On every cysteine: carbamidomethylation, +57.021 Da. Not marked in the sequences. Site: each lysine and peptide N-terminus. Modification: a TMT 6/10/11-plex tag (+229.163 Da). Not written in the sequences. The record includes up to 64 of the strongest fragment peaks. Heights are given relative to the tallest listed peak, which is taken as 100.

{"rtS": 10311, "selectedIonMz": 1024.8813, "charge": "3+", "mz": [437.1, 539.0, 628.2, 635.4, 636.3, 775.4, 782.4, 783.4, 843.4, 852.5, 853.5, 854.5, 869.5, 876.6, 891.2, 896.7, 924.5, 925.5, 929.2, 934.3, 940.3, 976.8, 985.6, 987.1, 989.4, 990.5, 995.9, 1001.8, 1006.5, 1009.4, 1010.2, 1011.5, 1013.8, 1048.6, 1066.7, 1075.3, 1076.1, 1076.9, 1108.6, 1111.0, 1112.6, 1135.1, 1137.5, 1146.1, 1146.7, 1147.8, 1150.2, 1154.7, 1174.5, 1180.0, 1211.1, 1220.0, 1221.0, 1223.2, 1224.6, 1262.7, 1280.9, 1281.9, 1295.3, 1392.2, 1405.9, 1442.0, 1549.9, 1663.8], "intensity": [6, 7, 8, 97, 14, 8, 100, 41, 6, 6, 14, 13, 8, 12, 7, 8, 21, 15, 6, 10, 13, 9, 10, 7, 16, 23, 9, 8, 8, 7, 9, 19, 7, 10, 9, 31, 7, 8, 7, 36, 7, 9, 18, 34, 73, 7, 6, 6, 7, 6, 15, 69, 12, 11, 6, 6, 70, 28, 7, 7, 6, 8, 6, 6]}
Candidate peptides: {"STPIFTISGFPTATAQDALAAFPTYVR": "99%"}
Modified residues: only the fixed ones | Theoretical neutral mass: 3071.6171 Da | Precursor error: +1.6 ppm | Species: Paratrimastix pyriformis | Neutral mass: 3071.622 Da
Peak assignments:
| m/z | ion |
|---|---|
| 437.1 | y3 +YVR |
| 635.4 | y5 +PT |
| 782.4 | y6 +F |
| 853.5 | y7 +A |
| 924.5 | y8 +A |
| 1108.6 | y10 +AL |
| 1223.2 | y23++ |
| 876.6 | b6 |
| 1280.9 | b10 |
| 1549.9 | b13 +PTA |
| 1075.3 | b19++ |
| 1111.0 | b20++ +A |
| 1146.1 | b21++ +A |
| 1220.0 | b22++ +F |
| 1262.7 | b10-H2O |
| 852.5 | b15-H2O++ |
| 1048.6 | a8 |
| 636.3 | y5 iso1 |
| 783.4 | y6 iso1 |
| 1281.9 | b10 iso1 |

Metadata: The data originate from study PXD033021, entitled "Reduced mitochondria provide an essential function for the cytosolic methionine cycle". The sample comes from Paratrimastix pyriformis. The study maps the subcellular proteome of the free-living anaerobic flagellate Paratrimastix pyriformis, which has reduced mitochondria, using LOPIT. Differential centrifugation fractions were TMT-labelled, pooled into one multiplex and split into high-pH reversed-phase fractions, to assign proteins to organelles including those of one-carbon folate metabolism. Sample conditions: material: cells; tmt channels: differential centrifugation subcellular fractions (LOPIT). Proteolysis was carried out with trypsin. Fragmentation was carried out by CID, with Orbitrap Fusion as the instrument. Fragment masses are of low resolution, good to about 0.5 m/z.